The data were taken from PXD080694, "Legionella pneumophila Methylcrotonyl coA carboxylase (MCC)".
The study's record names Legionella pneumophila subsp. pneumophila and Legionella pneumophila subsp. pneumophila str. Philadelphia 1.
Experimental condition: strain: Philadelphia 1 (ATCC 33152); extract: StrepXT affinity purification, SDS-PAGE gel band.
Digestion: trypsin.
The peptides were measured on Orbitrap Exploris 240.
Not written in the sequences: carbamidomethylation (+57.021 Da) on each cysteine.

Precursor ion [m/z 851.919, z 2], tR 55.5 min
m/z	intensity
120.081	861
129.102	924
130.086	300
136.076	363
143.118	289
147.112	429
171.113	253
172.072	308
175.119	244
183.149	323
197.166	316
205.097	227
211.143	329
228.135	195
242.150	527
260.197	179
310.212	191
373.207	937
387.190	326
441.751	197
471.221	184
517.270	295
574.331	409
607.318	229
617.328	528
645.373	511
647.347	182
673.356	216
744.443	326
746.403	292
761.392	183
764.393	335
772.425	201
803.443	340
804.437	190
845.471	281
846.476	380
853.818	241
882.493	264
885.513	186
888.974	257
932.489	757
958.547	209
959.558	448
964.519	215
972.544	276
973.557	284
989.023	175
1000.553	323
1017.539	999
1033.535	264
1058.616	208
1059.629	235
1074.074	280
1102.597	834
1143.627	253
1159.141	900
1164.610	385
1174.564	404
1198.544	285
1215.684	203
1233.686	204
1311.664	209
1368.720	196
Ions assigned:
y1	147.112
y3	373.207
y5	617.328
y6	764.393
y8	964.519
b2	205.097
y1-H2O	129.102
y1-NH3	130.086
Imm-F	120.081
Proposed peptide: FGMGFAQTVFPFPEK (prob. 0.85)
Modifications: none; Elemental formula: C83H115N17O20S; Calculated mass: 1701.8225 Da; Share of listed intensity explained: 21%; Bond coverage: 6 of 14; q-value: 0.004; Source protein: Probable membrane protein YdgA-like (lpg0541, Q5ZY32); Protein positions: 118-132; Organism: Legionella pneumophila